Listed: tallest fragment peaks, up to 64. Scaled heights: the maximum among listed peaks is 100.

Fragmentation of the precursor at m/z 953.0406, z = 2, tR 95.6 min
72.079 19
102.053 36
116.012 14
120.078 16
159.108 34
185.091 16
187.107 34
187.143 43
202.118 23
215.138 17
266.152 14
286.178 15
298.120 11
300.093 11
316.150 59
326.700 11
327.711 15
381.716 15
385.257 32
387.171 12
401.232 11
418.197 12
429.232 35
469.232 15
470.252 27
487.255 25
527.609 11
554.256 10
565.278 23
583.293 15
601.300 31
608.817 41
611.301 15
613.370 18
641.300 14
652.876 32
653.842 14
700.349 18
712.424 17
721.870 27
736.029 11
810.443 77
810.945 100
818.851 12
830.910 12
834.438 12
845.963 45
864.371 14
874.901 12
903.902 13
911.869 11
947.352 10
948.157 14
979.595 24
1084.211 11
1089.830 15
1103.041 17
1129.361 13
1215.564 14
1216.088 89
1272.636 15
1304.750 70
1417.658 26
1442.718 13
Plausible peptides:
1. TLAPSMPIDPAVVEVPLR | 0.90
Modifications: none | Chemical formula: C86H145N21O25S | Theoretical neutral mass: 1904.0441 Da | Matched intensity: 42% | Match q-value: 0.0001 | Source protein: Cation transporter (mnhE, I3R3H2) | Position in protein: 89-106 | Precursor neutral mass: 1904.067 Da | Order not fixed by the main ion series: T1-L2, P4-S5, P7-D9, P10-V12, E14-V15, P16-R18
Labelled peaks: 385.257 -> y3, 613.370 -> y5, 712.424 -> y6, 979.595 -> y9, 1304.750 -> y12, 652.876 -> y12(2+), 810.443 -> y15(2+), 845.963 -> y16(2+), 215.138 -> b2, 286.178 -> b3, 470.252 -> b5, 601.300 -> b6, 583.293 -> b6-H2O, 187.143 -> a2, 387.171 -> int APSM, 72.079 -> Imm-V, 102.053 -> Imm-E, 810.945 -> y15(2+) 13C

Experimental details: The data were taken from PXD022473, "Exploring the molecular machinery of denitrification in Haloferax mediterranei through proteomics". The biological material was derived from Haloferax mediterranei ATCC 33500. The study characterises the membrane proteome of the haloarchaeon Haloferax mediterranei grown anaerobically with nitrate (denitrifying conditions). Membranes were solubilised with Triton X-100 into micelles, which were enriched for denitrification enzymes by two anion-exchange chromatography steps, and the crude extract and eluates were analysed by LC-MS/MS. Conditions of this sample: strain: R-4 (ATCC 33500); material: membrane fraction (detergent micelles); genotype: wild type; treatment: anaerobic with 50 mM nitrate (denitrifying); time: 6 days anaerobic incubation; medium: 20% salt water with 0.5% yeast extract; extract: Triton X-100 solubilised membrane proteins; method: reversed-phase peptide LC, positive ESI QTOF, Auto MS/MS. The proteins were cleaved with trypsin. Acquired with CID fragmentation.